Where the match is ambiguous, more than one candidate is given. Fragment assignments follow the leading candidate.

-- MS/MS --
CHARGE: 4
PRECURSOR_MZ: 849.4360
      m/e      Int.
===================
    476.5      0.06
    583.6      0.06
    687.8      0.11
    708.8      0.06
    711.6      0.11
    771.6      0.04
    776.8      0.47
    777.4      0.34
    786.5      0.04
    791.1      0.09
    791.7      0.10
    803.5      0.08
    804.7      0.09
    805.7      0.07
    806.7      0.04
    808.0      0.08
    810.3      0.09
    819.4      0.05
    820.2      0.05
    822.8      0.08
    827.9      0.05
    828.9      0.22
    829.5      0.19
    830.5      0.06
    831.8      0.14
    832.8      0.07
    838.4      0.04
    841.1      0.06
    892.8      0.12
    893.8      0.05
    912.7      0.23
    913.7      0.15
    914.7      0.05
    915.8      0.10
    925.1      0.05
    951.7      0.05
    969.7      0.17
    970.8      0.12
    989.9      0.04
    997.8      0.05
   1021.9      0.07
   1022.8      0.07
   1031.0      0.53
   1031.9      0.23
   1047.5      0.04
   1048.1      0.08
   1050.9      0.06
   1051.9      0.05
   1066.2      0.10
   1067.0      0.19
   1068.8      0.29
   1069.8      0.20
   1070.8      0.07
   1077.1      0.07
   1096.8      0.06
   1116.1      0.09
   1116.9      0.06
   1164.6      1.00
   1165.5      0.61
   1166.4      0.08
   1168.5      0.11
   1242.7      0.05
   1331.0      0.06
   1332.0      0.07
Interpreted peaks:
1031.0: y18^2+
776.8: y21^3+
1068.8: b11
912.7: y8
828.9: b24^3+
1069.8: b11 13C
969.7: b10
913.7: y8 13C
970.8: b10 13C
687.8: y18^3+
1066.2: y19^2+
804.7: b9-H2O
791.1: b23^3+
Leading candidate: APSPSPIATFVPVAPDSHFSIHNLPYGVFSSR, probability 0.90
PTMs: none; Precursor mass error: +0.1 ppm

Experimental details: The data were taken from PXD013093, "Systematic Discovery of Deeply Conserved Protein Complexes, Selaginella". Species: Selaginella moellendorffii. The digesting enzyme was trypsin. The mass spectrometer was Orbitrap Fusion Lumos. Fragment m/z values are accurate only to about 0.5.